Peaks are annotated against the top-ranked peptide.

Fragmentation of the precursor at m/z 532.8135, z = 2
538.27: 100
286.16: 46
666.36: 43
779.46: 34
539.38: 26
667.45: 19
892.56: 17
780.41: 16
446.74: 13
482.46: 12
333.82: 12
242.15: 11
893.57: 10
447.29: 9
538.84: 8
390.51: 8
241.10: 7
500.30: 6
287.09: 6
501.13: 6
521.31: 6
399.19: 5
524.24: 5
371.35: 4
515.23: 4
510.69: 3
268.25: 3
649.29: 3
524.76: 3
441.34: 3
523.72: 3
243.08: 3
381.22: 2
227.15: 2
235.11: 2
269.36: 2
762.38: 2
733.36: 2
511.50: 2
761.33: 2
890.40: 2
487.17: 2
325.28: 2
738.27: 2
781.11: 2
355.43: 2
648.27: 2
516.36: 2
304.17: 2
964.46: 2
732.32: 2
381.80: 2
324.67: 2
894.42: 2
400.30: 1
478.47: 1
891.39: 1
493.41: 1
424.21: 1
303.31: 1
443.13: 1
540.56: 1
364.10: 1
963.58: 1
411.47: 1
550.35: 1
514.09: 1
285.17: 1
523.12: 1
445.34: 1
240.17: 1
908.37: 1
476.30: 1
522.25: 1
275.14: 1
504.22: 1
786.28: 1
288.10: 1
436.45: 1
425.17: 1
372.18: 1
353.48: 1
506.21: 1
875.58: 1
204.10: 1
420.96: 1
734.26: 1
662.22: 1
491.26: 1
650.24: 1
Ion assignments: 441.34: y3 +HER; 538.27: y4 +P; 666.36: y5 +K; 333.82: y5++; 779.46: y6 +L; 892.56: y7 +L; 446.74: y7++; 482.46: y8++ +A; 286.16: b3 +TAL; 399.19: b4 +L; 521.31: y4-NH3; 649.29: y5-NH3; 762.38: y6-NH3; 268.25: b3-H2O; 371.35: a4; 523.72: p-H2O++; 400.30: b4 M+1; 522.25: y4-NH3 M+1; 650.24: y5-NH3 M+1; 667.45: y5 M+1; 780.41: y6 M+1; 893.57: y7 M+1
Possible sequences:
1) TALLKPHER, probability 99%
Mods: none
Calculated mass: 1063.6138 Da
Precursor mass error: -1.3 ppm
Measured neutral mass: 1063.612 Da
Cleavage: one end was not made by the enzyme

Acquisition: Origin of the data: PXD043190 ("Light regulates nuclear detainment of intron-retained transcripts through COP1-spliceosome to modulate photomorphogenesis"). Taxonomy: Arabidopsis thaliana. Sample details: genotype: DCS6 overexpression (YFP tag); treatment: immunoprecipitation bait DCS6 (YFP tag). Digestion was done with trypsin. The instrument in this experiment was Orbitrap Fusion; ions were fragmented by HCD. Expect fragment mass errors of up to 0.5 m/z.